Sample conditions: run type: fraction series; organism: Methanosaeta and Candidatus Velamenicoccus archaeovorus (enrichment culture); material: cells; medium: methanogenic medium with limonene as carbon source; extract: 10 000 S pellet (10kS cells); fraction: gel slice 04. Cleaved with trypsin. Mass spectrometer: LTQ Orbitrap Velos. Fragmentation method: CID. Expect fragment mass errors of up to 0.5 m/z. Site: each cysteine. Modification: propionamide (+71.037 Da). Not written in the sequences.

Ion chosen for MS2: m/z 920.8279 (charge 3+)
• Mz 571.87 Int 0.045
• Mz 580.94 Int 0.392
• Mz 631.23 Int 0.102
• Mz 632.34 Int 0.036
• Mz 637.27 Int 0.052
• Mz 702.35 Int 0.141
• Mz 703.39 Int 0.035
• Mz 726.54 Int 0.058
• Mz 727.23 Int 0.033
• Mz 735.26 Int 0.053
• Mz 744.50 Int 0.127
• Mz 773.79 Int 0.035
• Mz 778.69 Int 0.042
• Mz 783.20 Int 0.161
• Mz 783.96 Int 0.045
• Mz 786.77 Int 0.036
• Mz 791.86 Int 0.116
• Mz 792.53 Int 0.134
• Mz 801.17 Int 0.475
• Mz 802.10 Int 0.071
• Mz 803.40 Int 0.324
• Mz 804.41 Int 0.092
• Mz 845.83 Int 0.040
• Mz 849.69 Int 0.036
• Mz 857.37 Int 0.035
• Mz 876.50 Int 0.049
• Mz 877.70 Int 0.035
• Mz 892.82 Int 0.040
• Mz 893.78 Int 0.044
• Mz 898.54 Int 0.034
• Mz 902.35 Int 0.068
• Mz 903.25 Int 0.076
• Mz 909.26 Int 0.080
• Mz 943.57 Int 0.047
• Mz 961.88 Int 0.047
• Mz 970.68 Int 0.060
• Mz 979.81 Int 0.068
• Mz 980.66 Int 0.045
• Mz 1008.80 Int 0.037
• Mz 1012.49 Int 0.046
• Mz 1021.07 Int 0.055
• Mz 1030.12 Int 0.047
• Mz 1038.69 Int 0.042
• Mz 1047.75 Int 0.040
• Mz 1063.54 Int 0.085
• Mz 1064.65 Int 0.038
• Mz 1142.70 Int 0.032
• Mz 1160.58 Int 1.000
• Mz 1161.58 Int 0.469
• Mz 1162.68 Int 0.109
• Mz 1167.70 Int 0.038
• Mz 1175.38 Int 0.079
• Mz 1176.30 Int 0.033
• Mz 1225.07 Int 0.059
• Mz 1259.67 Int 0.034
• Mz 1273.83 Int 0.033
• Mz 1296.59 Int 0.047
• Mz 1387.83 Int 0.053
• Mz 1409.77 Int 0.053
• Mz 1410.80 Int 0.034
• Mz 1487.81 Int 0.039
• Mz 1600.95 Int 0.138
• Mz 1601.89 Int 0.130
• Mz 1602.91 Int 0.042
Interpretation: AKIELSSTLTTDINLPFITADNTGPK
Estimated probability: 90%
Modifications: none
Mass error: +0.9 ppm
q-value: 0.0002
Neutral mass: 2759.462 Da
Marked peaks:
- 631.23: y6
- 702.35: y7
- 803.40: y8
- 1063.54: y10
- 1160.58: y11
- 580.94: y11^2+
- 1273.83: y12
- 1387.83: y13
- 943.57: b9
- 1487.81: b14
- 744.50: b14^2+
- 1600.95: b15
- 801.17: b15^2+
- 1030.12: b19^2+
- 898.54: y9-H2O
- 791.86: b15-H2O^2+
- 632.34: y6 M+1
- 703.39: y7 M+1
- 804.41: y8 M+1
- 1064.65: y10 M+1
- 1161.58: y11 M+1
- 1601.89: b15 M+1